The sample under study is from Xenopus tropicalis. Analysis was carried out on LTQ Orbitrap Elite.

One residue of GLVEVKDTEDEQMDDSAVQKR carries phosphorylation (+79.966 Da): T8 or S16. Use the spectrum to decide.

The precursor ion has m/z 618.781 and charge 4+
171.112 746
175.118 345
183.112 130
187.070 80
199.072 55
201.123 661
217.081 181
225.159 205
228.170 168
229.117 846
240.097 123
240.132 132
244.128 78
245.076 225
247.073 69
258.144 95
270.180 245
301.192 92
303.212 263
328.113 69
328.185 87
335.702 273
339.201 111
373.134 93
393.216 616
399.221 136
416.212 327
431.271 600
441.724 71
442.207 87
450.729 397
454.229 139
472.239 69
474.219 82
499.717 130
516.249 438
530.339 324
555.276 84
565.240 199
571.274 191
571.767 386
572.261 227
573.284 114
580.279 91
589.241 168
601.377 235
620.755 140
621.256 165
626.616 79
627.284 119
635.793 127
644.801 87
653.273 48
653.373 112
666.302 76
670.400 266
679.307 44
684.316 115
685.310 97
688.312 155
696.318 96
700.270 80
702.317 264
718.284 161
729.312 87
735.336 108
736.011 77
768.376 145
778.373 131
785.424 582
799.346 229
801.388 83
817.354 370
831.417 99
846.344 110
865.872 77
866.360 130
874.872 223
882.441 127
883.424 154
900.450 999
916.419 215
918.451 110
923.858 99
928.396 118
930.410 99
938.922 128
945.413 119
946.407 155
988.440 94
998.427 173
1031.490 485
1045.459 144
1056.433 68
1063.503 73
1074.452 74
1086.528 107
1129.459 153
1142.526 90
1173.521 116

Localization to S16 is in line with y9^2+ at 565.240, y8 at 998.427 and y9 at 1129.459; localization to T8 is not. The site of modification is S16; the peptide is GLVEVKDTEDEQMDDS[+79.9663]AVQKR.

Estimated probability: 99%
Annotation: 175.118 -> y1 | 303.212 -> y2 | 431.271 -> y3 | 530.339 -> y4 | 601.377 -> y5 | 301.192 -> y5^2+ | 768.376 -> y6 | 442.207 -> y7^2+ | 998.427 -> y8 | 499.717 -> y8^2+ | 1129.459 -> y9 | 565.240 -> y9^2+ | 923.858 -> y15^2+ | 171.112 -> b2 | 270.180 -> b3 | 399.221 -> b4 | 1086.528 -> b10 | 670.400 -> y6-H3PO4 | 335.702 -> y6-H3PO4^2+ | 785.424 -> y7-H3PO4 | 393.216 -> y7-H3PO4^2+ | 900.450 -> y8-H3PO4 | 450.729 -> y8-H3PO4^2+ | 1031.490 -> y9-H3PO4 | 516.249 -> y9-H3PO4^2+ | 580.279 -> y10-H3PO4^2+ | 620.755 -> y10-NH3^2+ | 644.801 -> y11-H3PO4^2+ | 702.317 -> y12-H3PO4^2+ | 817.354 -> y14-H3PO4^2+ | 874.872 -> y15-H3PO4^2+ | 938.922 -> y16-H3PO4^2+ | 199.072 -> int. DT-H2O | 201.123 -> int. VE-CO | 217.081 -> int. DT | 228.170 -> int. VK | 229.117 -> int. VE | 244.128 -> int. KD | 245.076 -> int. ED | 247.073 -> int. MD | 328.185 -> int. VEV | 373.134 -> int. DEQ | 472.239 -> int. EVKD | 474.219 -> int. KDTE | 621.256 -> y10-NH3^2+ iso1